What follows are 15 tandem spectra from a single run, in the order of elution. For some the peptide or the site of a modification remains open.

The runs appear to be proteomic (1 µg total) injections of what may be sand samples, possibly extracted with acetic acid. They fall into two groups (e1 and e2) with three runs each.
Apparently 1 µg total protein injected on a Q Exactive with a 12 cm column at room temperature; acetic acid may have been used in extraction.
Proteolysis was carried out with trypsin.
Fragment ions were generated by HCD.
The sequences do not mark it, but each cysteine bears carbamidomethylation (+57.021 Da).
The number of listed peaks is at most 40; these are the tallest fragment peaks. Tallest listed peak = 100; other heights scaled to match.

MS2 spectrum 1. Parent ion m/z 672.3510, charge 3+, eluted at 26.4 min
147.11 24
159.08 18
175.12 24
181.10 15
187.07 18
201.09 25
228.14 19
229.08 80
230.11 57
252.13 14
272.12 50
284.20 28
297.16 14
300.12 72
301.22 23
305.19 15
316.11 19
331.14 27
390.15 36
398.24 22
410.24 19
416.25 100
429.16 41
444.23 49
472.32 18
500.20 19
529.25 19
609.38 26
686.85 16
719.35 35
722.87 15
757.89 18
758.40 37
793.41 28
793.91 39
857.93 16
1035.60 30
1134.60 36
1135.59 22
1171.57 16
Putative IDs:
1. IQEHEQNTPETVHLIAR (0.75)
Annotation: 175.12 y1 | 472.32 y4 | 609.38 y5 | 305.19 y5 2+ | 1035.60 y9

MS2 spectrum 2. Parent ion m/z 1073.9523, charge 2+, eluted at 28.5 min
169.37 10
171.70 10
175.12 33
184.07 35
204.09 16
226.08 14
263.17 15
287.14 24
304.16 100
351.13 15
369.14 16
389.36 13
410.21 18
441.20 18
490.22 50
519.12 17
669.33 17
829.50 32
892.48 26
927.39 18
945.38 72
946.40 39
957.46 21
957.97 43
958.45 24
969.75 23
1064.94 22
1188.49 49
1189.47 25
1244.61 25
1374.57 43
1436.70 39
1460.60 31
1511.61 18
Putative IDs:
1. TGQFNSHWNEPENDADER isolated at M+1 (0.90)
Backbone bonds with an ion: 8 of 17
Annotation: 175.12 y1 | 304.16 y2 | 490.22 y4 | 945.38 y8 | 1188.49 y10 | 1374.57 y11 | 1511.61 y12 | 287.14 b3 | 927.39 y8-H2O | 1064.94 prec-NH3 2+

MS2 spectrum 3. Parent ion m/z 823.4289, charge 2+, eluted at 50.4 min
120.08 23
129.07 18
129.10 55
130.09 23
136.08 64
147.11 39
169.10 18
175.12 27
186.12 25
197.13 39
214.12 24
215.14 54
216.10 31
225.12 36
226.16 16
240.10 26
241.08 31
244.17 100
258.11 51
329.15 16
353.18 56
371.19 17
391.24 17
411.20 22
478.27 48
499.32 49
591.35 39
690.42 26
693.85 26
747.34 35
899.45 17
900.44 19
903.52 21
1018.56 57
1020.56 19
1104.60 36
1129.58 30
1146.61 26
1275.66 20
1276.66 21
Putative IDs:
1. EIQEQN[+0.9840]GGVVISFPK (0.95)
Backbone bonds with an ion: 10 of 14
Annotation: 147.11 y1 | 244.17 y2 | 391.24 y3 | 478.27 y4 | 591.35 y5 | 690.42 y6 | 903.52 y9 | 1018.56 y10 | 1146.61 y11 | 1275.66 y12 | 371.19 b3 | 129.10 y1-H2O | 130.09 y1-NH3 | 226.16 y2-H2O | 1129.58 y11-NH3 | 693.85 y13-NH3 2+ | 225.12 b2-H2O | 353.18 b3-H2O | 215.14 a2 | 214.12 GGV internal | 240.10 QE-H2O internal | 258.11 QE internal | 329.15 N[+0.9840]GGV internal | 120.08 F immonium

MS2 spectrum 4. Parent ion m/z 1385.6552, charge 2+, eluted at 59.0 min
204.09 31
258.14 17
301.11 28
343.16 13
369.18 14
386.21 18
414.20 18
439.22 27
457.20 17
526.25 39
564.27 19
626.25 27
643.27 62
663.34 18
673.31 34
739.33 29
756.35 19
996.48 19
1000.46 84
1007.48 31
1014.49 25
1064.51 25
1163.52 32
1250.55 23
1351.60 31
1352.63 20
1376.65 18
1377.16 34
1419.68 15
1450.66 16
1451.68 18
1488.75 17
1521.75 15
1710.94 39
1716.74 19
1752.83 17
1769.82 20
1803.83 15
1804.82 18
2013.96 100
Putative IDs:
1. ADNLNDIPLSHEVTSYPTEFSYEK isolated at M+1 (0.99)
Backbone bonds with an ion: 13 of 23
Annotation: 439.22 y3 | 526.25 y4 | 673.31 y5 | 1000.46 y8 | 1163.52 y9 | 1250.55 y10 | 1351.60 y11 | 1450.66 y12 | 1803.83 y15 | 2013.96 y17 | 1007.48 y17 2+ | 301.11 b3 | 414.20 b4 | 643.27 b6 | 756.35 b7 | 1769.82 b16 | 258.14 y2-H2O | 626.25 b6-NH3 | 739.33 b7-NH3 | 1752.83 b16-NH3 | 386.21 a4 | 1376.65 prec-NH3 2+ | 343.16 DNL internal | 457.20 DNLN internal | 564.27 PLSHE internal | 663.34 PLSHEV internal | 1377.16 prec-NH3 2+ M+1 | 1451.68 y12 M+1 | 1804.82 y15 M+1

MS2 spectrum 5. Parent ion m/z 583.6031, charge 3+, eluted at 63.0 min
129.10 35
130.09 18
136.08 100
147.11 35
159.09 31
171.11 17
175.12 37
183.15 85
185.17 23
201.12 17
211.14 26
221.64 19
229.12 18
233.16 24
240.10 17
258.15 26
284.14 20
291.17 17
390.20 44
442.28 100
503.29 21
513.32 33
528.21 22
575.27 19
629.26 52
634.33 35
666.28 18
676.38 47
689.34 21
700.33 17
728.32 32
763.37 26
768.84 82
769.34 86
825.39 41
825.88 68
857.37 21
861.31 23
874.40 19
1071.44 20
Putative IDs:
1. TPWEDVEQEMINEK isolated at M+1 (0.99)
Backbone bonds with an ion: 8 of 13
Annotation: 147.11 y1 | 390.20 y3 | 503.29 y4 | 634.33 y5 | 763.37 y6 | 629.26 b5 | 728.32 b6 | 857.37 b7 | 129.10 y1-H2O | 130.09 y1-NH3 | 258.15 y2-H2O | 874.40 y7-NH3 | 171.11 a2 | 700.33 a6 | 528.21 PWED internal | 159.09 W immonium

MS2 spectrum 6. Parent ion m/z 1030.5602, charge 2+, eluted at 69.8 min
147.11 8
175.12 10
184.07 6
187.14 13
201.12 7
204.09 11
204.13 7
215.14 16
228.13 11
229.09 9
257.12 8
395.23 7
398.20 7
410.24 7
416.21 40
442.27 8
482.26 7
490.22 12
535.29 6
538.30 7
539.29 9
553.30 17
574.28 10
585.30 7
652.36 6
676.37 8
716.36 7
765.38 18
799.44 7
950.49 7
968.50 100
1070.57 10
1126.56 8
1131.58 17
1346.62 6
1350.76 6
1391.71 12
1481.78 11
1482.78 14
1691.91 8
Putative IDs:
1. TILNGGIFLYPPTVSAPN[+0.9840]GK (0.90)
Backbone bonds with an ion: 9 of 19
Annotation: 147.11 y1 | 204.13 y2 | 416.21 y4 | 574.28 y6 | 968.50 y10 | 1131.58 y11 | 1391.71 y13 | 215.14 b2 | 442.27 b4 | 398.20 y4-H2O | 950.49 y10-H2O | 482.26 b5-NH3 | 538.30 b6-H2O | 539.29 b6-NH3 | 652.36 b7-NH3 | 799.44 b8-NH3 | 187.14 a2 | 201.12 TV internal | 228.13 LN internal | 229.09 NGG internal | 395.23 PPTV internal

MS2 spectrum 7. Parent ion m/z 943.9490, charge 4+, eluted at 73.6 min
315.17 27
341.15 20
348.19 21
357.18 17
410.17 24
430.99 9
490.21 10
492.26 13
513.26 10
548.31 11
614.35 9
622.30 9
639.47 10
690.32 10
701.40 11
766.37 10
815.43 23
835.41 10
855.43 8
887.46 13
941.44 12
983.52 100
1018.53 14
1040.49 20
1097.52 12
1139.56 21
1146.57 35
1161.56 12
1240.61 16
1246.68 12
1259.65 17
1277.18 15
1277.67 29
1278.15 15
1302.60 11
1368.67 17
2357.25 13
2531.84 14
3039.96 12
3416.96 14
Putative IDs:
1. AIYLSGWQVAADANSAGDMYPDQSLYPANSGPELAK isolated at M+2 (0.70)
2. AIYLSGWQVAADAN[+0.9840]SAGDMYPDQSLYPANSGPELAK isolated at M+1 (0.15)
Annotation (first sequence): 614.35 y6 | 701.40 y7 | 815.43 y8 | 983.52 y10 | 492.26 y10 2+ | 1146.57 y11 | 1259.65 y12 | 348.19 b3 | 548.31 b5 | 1018.53 b9 | 835.41 y16-NH3 2+ | 341.15 PDQ internal | 357.18 VAAD internal

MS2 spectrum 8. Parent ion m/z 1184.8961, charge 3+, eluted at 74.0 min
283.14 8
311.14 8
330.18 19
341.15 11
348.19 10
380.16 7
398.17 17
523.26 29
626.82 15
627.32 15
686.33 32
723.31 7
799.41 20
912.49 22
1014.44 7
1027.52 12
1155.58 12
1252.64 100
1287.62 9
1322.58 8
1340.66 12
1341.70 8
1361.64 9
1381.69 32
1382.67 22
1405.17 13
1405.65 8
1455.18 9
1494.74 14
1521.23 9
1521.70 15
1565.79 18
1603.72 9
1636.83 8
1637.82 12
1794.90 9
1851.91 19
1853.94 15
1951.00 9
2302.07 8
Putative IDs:
1. ISFYMTSFGEEGNHVGSAAALEPQDLIYGQYR isolated at M+2 (0.95)
Backbone bonds with an ion: 17 of 31
Annotation: 523.26 y4 | 686.33 y5 | 799.41 y6 | 912.49 y7 | 1027.52 y8 | 1155.58 y9 | 1252.64 y10 | 626.82 y10 2+ | 1381.69 y11 | 1494.74 y12 | 1565.79 y13 | 1636.83 y14 | 1794.90 y16 | 1851.91 y17 | 1951.00 y18 | 1287.62 y24 2+ | 1455.18 y27 2+ | 348.19 b3 | 330.18 b3-H2O | 283.14 FY-CO internal | 311.14 FY internal | 341.15 PQD internal | 380.16 SFY-H2O internal | 398.17 SFY internal | 627.32 y10 2+ M+1 | 1637.82 y14 M+1

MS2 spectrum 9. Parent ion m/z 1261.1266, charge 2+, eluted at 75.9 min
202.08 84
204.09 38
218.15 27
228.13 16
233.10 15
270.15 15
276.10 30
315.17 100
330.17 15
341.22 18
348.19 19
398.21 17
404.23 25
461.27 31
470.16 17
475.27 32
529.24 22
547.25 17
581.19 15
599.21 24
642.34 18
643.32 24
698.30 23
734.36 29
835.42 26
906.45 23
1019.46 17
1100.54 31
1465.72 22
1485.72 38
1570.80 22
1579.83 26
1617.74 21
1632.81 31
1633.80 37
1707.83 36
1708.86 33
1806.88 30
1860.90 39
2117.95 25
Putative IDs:
1. SNLMTIDLFNTGIGHATQMAWAK isolated at M+1 (0.99)
Backbone bonds with an ion: 13 of 22
Annotation: 218.15 y2 | 404.23 y3 | 475.27 y4 | 734.36 y6 | 835.42 y7 | 906.45 y8 | 1100.54 y10 | 1485.72 y14 | 1632.81 y15 | 1860.90 y17 | 202.08 b2 | 315.17 b3 | 547.25 b5 | 529.24 b5-H2O | 642.34 b6-H2O | 643.32 b6-NH3 | 228.13 NL internal | 233.10 MT internal | 330.17 TID internal | 1633.80 y15 M+1

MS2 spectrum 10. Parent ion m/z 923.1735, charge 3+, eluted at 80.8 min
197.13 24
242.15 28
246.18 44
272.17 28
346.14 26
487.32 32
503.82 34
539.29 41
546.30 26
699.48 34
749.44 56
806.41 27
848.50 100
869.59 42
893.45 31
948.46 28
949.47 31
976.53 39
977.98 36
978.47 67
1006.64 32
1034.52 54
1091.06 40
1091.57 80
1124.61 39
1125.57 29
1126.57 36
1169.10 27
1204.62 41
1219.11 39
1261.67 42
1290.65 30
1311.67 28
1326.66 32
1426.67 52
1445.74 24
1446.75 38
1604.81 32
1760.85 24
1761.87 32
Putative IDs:
1. RPEGVPLVFESFSWEHGILVGALVK isolated at M+1 (0.99)
Backbone bonds with an ion: 14 of 24
Annotation: 246.18 y2 | 487.32 y5 | 699.48 y7 | 869.59 y9 | 1006.64 y10 | 503.82 y10 2+ | 539.29 b5 | 749.44 b7 | 848.50 b8 | 1124.61 b10 | 1445.74 b13 | 1760.85 b15 | 949.47 b16 2+ | 977.98 b17 2+ | 1034.52 b18 2+ | 1091.06 b19 2+ | 1169.10 b21 2+ | 1204.62 b22 2+ | 197.13 VP internal | 242.15 GAL internal | 1091.57 b19 2+ M+1 | 1446.75 b13 M+1 | 1761.87 b15 M+1

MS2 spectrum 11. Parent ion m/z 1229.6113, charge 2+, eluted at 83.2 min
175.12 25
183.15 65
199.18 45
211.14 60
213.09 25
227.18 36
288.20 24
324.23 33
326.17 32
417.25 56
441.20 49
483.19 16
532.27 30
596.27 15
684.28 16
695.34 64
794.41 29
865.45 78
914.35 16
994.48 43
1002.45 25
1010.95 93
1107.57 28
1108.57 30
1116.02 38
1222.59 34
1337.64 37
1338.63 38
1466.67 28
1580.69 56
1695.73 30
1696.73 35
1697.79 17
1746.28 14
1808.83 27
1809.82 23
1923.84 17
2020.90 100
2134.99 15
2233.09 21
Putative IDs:
1. IIPLPDLDNEDDLEAVYDEIR isolated at M+1 (0.99)
Backbone bonds with an ion: 19 of 20
Annotation: 175.12 y1 | 288.20 y2 | 417.25 y3 | 532.27 y4 | 695.34 y5 | 794.41 y6 | 865.45 y7 | 994.48 y8 | 1107.57 y9 | 1222.59 y10 | 1337.64 y11 | 1466.67 y12 | 1580.69 y13 | 1695.73 y14 | 1808.83 y15 | 1923.84 y16 | 2020.90 y17 | 1010.95 y17 2+ | 1116.02 y19 2+ | 227.18 b2 | 324.23 b3 | 1002.45 y17-NH3 2+ | 199.18 a2 | 183.15 IP-CO internal | 211.14 IP internal | 213.09 PD internal | 326.17 LPD internal | 441.20 PDLD internal | 684.28 PDLDNE internal | 1108.57 y9 M+1 | 1696.73 y14 M+1

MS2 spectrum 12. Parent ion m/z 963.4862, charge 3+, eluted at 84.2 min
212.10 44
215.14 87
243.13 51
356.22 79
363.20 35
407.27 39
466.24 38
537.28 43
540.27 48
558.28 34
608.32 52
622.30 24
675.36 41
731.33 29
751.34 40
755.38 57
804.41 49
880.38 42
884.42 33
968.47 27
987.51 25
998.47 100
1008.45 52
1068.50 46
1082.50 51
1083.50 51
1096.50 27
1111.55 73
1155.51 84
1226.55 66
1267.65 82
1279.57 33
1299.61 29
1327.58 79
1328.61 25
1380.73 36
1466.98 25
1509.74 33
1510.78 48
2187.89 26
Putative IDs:
1. TILGAYN[+0.9840]GYNPNVEIGVLNEFAAGAYR isolated at M+1 (0.70)
2. TILGAYNGYN[+0.9840]PNVEIGVLNEFAAGAYR isolated at M+1 (0.20)
Annotation (first sequence): 466.24 y4 | 537.28 y5 | 608.32 y6 | 755.38 y7 | 884.42 y8 | 998.47 y9 | 1111.55 y10 | 1267.65 y12 | 1380.73 y13 | 215.14 b2 | 1068.50 b10

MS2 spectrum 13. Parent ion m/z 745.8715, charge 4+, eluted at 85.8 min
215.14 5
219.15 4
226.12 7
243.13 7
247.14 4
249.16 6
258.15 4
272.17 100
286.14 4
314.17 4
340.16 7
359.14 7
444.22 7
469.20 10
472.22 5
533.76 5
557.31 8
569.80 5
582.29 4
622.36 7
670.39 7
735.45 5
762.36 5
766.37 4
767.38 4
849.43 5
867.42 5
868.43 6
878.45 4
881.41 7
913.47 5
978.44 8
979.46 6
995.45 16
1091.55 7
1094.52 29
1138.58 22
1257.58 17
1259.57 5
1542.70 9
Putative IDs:
1. DTLADHLDNVYLGDWLPQNELLGDPR isolated at M+1 (0.90)
Backbone bonds with an ion: 12 of 25
Annotation: 272.17 y2 | 444.22 y4 | 557.31 y5 | 670.39 y6 | 913.47 y8 | 1138.58 y10 | 569.80 y10 2+ | 766.37 b7 | 881.41 b8 | 995.45 b9 | 1094.52 b10 | 1257.58 b11 | 1542.70 b14 | 215.14 TL internal | 226.12 PQ internal | 243.13 EL internal | 286.14 LGD internal | 340.16 PQN internal | 359.14 GDW internal | 469.20 PQNE internal | 472.22 LGDW internal | 582.29 PQNEL internal | 767.38 b7 M+1

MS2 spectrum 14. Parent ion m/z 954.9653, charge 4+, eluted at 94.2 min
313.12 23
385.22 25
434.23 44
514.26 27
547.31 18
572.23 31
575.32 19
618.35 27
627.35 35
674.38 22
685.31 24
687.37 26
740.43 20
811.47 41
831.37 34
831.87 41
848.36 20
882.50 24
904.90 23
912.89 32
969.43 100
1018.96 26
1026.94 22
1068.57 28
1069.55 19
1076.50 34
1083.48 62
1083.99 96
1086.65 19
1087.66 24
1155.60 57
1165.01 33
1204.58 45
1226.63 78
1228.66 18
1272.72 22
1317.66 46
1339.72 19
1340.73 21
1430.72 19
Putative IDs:
1. LPDNNSTTRPFDSTDFEVEYFIASDAAAIIEHTK isolated at M+2 (0.90)
Backbone bonds with an ion: 16 of 33
Annotation: 385.22 y3 | 514.26 y4 | 627.35 y5 | 740.43 y6 | 811.47 y7 | 882.50 y8 | 1068.57 y10 | 1155.60 y11 | 1226.63 y12 | 1339.72 y13 | 831.37 b15 2+ | 904.90 b16 2+ | 969.43 b17 2+ | 1018.96 b18 2+ | 1083.48 b19 2+ | 1165.01 b20 2+ | 831.87 b15 2+ M+1 | 1083.99 b19 2+ M+1 | 1340.73 y13 M+1

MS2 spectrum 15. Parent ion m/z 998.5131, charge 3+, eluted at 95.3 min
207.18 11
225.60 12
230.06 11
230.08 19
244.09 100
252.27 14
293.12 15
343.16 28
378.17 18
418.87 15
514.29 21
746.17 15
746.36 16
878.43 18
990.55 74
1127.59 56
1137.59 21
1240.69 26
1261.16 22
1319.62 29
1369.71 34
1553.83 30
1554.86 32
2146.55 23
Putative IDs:
1. DQVYDVAADLYSVAIEIHPTAVLYGNR isolated at M+1 (0.90)
Backbone bonds with an ion: 7 of 26
Annotation: 990.55 y9 | 1127.59 y10 | 1240.69 y11 | 1369.71 y12 | 1553.83 y14 | 244.09 b2 | 343.16 b3 | 378.17 VYD internal